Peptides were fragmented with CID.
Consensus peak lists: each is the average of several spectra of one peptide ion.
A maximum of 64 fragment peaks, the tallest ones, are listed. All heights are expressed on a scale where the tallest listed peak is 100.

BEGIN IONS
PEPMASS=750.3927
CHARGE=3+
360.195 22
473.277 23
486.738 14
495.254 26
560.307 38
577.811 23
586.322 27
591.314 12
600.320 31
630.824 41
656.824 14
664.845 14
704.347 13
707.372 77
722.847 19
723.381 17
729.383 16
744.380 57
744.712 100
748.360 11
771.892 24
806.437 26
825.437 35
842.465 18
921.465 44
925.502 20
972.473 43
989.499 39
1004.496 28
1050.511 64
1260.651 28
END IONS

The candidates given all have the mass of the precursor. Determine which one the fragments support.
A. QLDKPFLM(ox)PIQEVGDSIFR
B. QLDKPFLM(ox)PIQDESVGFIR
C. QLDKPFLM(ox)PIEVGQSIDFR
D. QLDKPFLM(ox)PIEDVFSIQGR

Choice D (QLDKPFLM(ox)PIEDVFSIQGR). Counting the matched b and y ions gives 10 for A, 10 for B, 12 for C and 18 for D.

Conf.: 0.99
Peak labels:
360.195	y(3)+
473.277	y(4)+
486.738	b(8)-NH3++
495.254	b(8)++
560.307	y(5)+
591.314	b(10)-H2O++
600.320	b(10)++
630.824	y(11)++
664.845	b(11)++
704.347	y(12)++
707.372	y(6)+
729.383	b(6)+
744.380	p-H2O+++
744.712	p-NH3+++
771.892	b(13)++
806.437	y(7)+
825.437	b(7)-NH3+
842.465	b(7)+
921.465	y(8)+
925.502	b(8)-CH4SO+
972.473	b(8)-NH3+
989.499	b(8)+
1004.496	y(17)++
1050.511	y(9)+
1260.651	y(11)+